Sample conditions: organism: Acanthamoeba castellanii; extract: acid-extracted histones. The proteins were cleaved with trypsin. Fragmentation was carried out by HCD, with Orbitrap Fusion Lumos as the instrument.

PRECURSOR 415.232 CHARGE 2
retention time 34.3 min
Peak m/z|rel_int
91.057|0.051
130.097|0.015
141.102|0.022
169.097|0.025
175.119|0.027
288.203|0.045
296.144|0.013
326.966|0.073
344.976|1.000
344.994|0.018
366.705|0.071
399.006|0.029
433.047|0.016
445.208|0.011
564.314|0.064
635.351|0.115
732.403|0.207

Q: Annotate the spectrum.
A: 175.12 (y1), 288.20 (y2), 564.31 (y4), 635.35 (y5), 732.40 (y6), 366.71 (y6++), 445.21 (PAFE internal)

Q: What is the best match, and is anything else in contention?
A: PPAFELR (confident, 99%)

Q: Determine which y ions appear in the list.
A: y1, y2, y4, y5 and y6.